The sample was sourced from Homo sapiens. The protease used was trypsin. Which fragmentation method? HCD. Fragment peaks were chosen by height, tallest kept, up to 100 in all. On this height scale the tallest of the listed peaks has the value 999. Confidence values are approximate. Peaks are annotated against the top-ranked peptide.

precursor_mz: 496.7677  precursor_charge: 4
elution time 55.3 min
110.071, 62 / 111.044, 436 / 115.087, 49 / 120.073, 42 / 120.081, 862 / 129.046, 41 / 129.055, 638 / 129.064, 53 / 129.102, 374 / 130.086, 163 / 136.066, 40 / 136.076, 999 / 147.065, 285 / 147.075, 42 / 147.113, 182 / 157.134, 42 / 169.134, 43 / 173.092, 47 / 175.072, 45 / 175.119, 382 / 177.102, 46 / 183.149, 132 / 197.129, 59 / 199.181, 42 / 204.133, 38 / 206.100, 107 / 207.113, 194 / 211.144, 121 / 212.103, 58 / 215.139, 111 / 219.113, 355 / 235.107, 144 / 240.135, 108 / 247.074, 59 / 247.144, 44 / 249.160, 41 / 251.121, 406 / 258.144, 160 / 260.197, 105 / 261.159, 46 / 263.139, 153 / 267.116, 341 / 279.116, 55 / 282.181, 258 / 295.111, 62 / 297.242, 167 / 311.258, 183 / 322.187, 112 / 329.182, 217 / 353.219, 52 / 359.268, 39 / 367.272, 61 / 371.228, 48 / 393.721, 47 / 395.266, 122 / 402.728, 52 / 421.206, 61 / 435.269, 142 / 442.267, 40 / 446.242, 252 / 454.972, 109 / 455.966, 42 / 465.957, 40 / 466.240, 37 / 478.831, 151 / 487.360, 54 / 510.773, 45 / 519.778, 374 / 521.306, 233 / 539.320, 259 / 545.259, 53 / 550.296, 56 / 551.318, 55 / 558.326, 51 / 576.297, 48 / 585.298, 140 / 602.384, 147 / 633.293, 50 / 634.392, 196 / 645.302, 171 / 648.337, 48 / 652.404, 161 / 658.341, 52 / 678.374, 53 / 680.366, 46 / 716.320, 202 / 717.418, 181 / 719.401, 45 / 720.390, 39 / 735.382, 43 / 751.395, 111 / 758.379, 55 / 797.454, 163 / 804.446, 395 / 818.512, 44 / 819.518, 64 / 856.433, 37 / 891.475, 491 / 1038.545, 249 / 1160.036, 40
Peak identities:
- y1, 147.11
- y2, 260.20
- y3, 359.27
- y4, 487.36
- y5, 602.38
- y6, 717.42
- y7, 804.45
- y7++, 402.73
- y8, 891.48
- y8++, 446.24
- y9, 1038.55
- y9++, 519.78
- y10++, 585.30
- b2, 258.14
- b5, 539.32
- b6, 652.40
- y1-H2O, 129.10
- y1-NH3, 130.09
- y7-H2O++, 393.72
- y9-H2O++, 510.77
- b2-H2O, 240.14
- b5-H2O, 521.31
- b5-H2O++, 261.16
- b6-H2O, 634.39
- b7-H2O, 797.45
- SS-CO internal, 147.08
- SS internal, 175.07
- PL-CO internal, 183.15
- FS-CO internal, 207.11
- PL internal, 211.14
- FS internal, 235.11
- MF-CO internal, 251.12
- YM-CO internal, 267.12
- MF internal, 279.12
- PLA internal, 282.18
- YM internal, 295.11
- PLAL internal, 395.27
- PLALY internal, 558.33
- Imm-F, 120.08
- Imm-Y, 136.08
Peptide call: EKPLALYMFSSN(+0.98)DKVIK
Certainty: fairly confident
Other contenders: nothing close
Modifications: deamidation on N12 | Precursor error: +1.5 ppm | Intensity explained: 58% | Cleavages seen: 13 of 16 | Source protein: Aldehyde dehydrogenase, dimeric NADP-preferring (ALDH3A1, P30838) | Protein positions: 359-375 | Species: Homo sapiens | Neutral mass: 1983.042 Da